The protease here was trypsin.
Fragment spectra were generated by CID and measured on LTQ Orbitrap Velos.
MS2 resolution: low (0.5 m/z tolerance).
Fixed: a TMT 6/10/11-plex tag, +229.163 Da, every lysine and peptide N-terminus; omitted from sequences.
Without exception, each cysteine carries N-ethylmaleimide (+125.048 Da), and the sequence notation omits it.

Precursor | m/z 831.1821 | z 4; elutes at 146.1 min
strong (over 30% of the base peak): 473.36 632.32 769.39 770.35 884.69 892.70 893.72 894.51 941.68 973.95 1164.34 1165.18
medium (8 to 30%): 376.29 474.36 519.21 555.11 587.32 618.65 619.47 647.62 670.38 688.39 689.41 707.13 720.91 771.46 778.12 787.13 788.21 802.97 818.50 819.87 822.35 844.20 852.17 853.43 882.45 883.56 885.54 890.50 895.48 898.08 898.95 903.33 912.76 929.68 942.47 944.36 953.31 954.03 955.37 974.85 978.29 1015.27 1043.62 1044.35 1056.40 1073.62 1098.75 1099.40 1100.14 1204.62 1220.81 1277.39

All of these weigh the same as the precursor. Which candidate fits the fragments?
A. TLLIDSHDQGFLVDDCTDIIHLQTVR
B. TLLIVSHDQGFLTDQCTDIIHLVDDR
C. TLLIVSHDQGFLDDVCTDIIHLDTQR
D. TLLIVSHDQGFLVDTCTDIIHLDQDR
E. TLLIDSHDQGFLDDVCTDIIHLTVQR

C. Series b and y, matched ions: 6 for A, 15 for B, 23 for C, 18 for D and 6 for E.

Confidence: very high, 99%
Assignments:
mz,ion
769.39,y6
892.70,b14^2
1165.18,y19^2
1164.34,b18^2
973.95,b23^3
632.32,y5
884.69,y14^2 or y22^3
941.68,y15^2
882.45,y7
555.11,b8^2
647.62,b10^2
670.38,b4
1043.62,y17^2
883.56,y7+i
1056.40,b16^2
519.21,y4
1220.81,b19^2
1277.39,b20^2 or y21^2
1015.27,y16^2